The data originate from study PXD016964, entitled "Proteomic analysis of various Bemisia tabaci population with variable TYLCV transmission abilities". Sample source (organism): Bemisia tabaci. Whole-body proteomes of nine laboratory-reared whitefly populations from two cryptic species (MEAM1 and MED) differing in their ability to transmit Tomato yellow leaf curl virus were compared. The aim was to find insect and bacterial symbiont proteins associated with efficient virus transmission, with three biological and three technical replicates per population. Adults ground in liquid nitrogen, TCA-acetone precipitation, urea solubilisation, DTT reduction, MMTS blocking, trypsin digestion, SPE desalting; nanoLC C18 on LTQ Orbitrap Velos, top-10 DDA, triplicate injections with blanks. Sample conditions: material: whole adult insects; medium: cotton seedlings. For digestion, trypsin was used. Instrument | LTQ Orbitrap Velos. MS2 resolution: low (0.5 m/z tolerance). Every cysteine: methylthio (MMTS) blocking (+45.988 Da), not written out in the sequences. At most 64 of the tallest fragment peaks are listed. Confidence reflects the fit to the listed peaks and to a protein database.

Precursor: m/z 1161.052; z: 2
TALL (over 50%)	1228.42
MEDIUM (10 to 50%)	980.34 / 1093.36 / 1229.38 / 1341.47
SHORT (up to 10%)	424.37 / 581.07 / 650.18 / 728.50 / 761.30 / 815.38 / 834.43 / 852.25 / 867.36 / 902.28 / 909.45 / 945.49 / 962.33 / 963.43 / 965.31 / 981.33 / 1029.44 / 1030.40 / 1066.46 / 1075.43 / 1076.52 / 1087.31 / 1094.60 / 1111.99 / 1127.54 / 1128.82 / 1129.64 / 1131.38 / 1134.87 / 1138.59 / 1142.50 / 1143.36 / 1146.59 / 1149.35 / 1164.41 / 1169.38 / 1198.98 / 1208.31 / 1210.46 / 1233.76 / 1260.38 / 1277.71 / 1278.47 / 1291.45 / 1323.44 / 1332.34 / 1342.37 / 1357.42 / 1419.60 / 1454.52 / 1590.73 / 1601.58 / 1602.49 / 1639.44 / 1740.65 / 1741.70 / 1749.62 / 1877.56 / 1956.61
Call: LAMQEFM[Oxidation]ILPTGASSFSEAM[Oxidation]K
Match confidence: 0.80
Could also be: LAM[Oxidation]QEFMILPTGASSFSEAM[Oxidation]K (prob. 0.15)
Protein: Enolase (BEMITA_LOCUS13484, A0A7S5HG60)
Fragment matches, taking the likeliest candidate: y5 (581.07); y7 (815.38); b7 (867.36); y8 (902.28); b8-H2O (962.33); b8 (980.34); b8 isotope (981.33); b9-H2O (1075.43); b9-NH3 (1076.52); b9 (1093.36); y11 (1131.38); y12-H2O (1210.46); y12 (1228.42); y12 isotope (1229.38); b11 (1291.45); y13-H2O (1323.44); y13 (1341.47); y13 isotope (1342.37); b13 (1419.60); y14 (1454.52); y15 (1601.58); y15 isotope (1602.49); b16 (1740.65); b16 isotope (1741.70)